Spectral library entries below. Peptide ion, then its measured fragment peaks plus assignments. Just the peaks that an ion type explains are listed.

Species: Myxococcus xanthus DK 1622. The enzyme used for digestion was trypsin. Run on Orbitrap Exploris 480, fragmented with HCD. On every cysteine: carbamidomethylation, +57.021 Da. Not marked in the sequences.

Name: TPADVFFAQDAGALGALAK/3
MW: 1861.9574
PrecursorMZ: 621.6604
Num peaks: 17
315.130 19 AQD internal
331.234 13 y_3+
383.193 9 PADV internal
459.294 37 y_5+
484.242 21 b_5+
572.376 31 y_6+
631.308 46 b_6+
643.414 18 y_7+
700.435 100 y_8+
750.385 9 a_7+
760.367 16 b_7-H2O+
771.475 28 y_9+
778.374 36 b_7+
831.408 16 b_8-H2O+
849.415 27 b_8+
886.497 38 y_10+
1014.571 11 y_11+
Posterior probability: 0.99

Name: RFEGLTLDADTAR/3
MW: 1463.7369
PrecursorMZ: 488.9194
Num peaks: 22
330.167 6 TLD internal
343.684 8 b_6-H2O++
347.205 30 y_3+
352.689 16 b_6++
381.195 6 y_7++
433.216 7 b_3+
457.740 4 b_8-H2O++
462.232 31 y_4+
533.268 47 y_5+
575.330 18 a_5+
603.325 44 b_5+
630.288 6 y_6-H2O+
631.275 5 y_6-NH3+
648.294 100 y_6+
676.382 10 a_6+
686.363 40 b_6-H2O+
704.373 56 b_6+
743.374 4 y_7-H2O+
761.379 36 y_7+
817.458 7 b_7+
862.423 6 y_8+
932.485 9 b_8+
Posterior probability: 0.99